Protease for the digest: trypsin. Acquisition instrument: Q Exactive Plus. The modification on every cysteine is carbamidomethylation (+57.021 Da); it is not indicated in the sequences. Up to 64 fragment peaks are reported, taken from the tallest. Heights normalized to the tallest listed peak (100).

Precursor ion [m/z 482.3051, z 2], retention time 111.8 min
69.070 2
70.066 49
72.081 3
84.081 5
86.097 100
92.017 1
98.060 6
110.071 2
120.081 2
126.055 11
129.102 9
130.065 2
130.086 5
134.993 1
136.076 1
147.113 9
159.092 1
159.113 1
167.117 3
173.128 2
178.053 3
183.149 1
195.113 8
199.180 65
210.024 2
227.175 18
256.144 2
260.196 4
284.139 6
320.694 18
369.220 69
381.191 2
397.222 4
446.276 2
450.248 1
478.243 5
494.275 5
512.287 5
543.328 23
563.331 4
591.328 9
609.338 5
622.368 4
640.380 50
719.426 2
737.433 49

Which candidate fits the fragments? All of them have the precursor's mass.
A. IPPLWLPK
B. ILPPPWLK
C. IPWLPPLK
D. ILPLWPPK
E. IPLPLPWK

Final answer: B, ILPPPWLK. Match counts for b and y ions: 2 for A, 9 for B, 3 for C, 6 for D and 4 for E.

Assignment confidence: near certain, 99%
Peak assignments:
70.066  immonium P
84.081  immonium K-NH3
86.097  immonium L/I
129.102  y1-H2O
130.086  y1-NH3
147.113  y1
159.092  immonium W
167.117  internal-PP-CO
195.113  internal-PP
199.180  a2
227.175  b2
256.144  internal-PW-CO
260.196  y2
284.139  internal-PW
320.694  y5 2+
369.220  y6 2+
381.191  internal-PPW
397.222  internal-PWL
446.276  y3
478.243  internal-PPPW
494.275  internal-PPWL
543.328  y4
591.328  internal-PPPWL
640.380  y5
737.433  y6